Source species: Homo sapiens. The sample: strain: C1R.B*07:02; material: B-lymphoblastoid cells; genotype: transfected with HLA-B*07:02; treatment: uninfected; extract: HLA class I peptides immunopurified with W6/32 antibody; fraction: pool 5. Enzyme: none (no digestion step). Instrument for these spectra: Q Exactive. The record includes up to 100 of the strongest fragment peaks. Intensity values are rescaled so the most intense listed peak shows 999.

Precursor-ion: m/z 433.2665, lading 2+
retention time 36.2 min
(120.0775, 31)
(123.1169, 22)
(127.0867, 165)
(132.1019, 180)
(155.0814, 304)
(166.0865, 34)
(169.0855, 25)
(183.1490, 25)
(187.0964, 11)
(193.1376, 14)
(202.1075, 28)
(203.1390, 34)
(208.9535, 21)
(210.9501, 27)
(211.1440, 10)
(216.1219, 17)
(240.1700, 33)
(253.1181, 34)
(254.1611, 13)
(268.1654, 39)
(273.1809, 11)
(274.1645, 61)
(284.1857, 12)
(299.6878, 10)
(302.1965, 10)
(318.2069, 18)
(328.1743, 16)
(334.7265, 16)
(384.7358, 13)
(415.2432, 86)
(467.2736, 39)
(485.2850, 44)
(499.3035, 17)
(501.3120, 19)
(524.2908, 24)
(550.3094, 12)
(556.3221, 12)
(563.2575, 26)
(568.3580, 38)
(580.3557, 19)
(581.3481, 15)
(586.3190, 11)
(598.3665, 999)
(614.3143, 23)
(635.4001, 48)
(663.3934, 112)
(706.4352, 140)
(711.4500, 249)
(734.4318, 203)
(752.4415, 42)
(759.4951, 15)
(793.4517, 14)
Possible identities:
#1 GPLPRAAAL (prob. 99%)
Modifications: none; Precursor error: +0.4 ppm; Intensity explained: 76%; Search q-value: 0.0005; From protein: N-terminal kinase-like protein (SCYL1, Q96KG9); Organism: Homo sapiens
Fragment matches: y_6+ (598.3665), b_2+ (155.0814), y_7+ (711.4500), b_8+ (734.4318), y_1+ (132.1019), a_2+ (127.0867), a_8+ (706.4352), b_7+ (663.3934), a_7+ (635.4001), b_3+ (268.1654), int(PRAAA) (467.2736), y_2+ (203.1390), a_3+ (240.1700), int(PL-CO) (183.1490), y_5+ (501.3120), int(PR) (254.1611), y_6++ (299.6878), int(PL) (211.1440)